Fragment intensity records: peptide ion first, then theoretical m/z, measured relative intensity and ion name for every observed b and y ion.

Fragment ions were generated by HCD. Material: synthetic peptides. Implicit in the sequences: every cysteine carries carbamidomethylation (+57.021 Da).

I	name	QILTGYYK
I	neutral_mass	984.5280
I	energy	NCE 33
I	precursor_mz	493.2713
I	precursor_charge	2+
mass abundance label
147.113 0.52 y1
242.150 1.00 b2
310.176 0.05 y2
355.234 0.08 b3
456.282 0.06 b4
473.239 0.41 y3

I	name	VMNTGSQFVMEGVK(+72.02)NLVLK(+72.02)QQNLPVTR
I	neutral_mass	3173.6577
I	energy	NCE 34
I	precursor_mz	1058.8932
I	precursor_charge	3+
mass abundance label
175.119 0.21 y1
276.167 0.13 y2
472.288 1.00 y4
699.415 0.17 y6
827.473 0.21 y7
955.532 0.38 y8
1155.646 0.25 y19++
1155.648 0.25 y9
1268.732 0.78 y10
1367.801 0.19 y11
1594.927 0.16 y13

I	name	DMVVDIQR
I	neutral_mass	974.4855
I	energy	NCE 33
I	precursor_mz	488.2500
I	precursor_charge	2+
mass abundance label
175.119 0.23 y1
247.075 0.66 b2
303.178 0.05 y2
315.682 0.01 y5++
346.143 0.11 b3
416.262 0.45 y3
445.212 0.01 b4
531.289 0.53 y4
630.357 1.00 y5
729.425 0.71 y6
801.381 0.01 b7

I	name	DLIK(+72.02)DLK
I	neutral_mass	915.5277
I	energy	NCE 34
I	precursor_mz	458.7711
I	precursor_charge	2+
mass abundance label
147.113 0.29 y1
229.118 0.41 b2
260.197 0.58 y2
288.174 0.03 y4++
329.176 0.03 b5++
342.202 0.02 b3
344.716 0.06 y5++
375.224 0.32 y3
542.318 0.07 b4
575.340 1.00 y4
657.345 0.01 b5
688.424 0.99 y5
801.508 0.01 y6

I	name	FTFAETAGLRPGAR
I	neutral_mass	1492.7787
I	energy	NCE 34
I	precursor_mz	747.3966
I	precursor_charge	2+
mass abundance label
175.119 1.00 y1
249.123 0.56 b2
303.178 0.15 y3
363.722 0.05 y7++
396.192 0.14 b3
399.241 0.13 y8++
400.230 0.90 y4
449.764 0.62 y9++
467.229 0.17 b4
549.804 0.09 y11++
623.339 0.31 y12++
673.862 0.24 y13++
726.437 0.08 y7
797.474 0.08 y8
898.522 0.18 y9
1027.564 0.14 y10
1094.563 0.32 b10
1098.601 0.09 y11
1245.670 0.14 y12
1319.674 0.18 b13

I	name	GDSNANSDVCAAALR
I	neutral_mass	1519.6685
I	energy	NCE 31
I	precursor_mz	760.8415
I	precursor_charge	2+
mass abundance label
173.056 0.21 b2
175.119 1.00 y1
260.088 0.08 b3
288.203 0.16 y2
359.240 0.32 y3
374.131 0.11 b4
430.277 0.27 y4
445.168 0.27 b5
481.740 0.01 y9++
501.314 0.29 y5
538.761 0.01 y10++
646.243 0.01 b7
661.345 0.73 y6
674.817 0.01 y13++
860.338 0.02 b9
875.440 0.53 y8
962.472 0.71 y9
1076.515 0.76 y10
1147.552 0.28 y11
1261.595 0.07 y12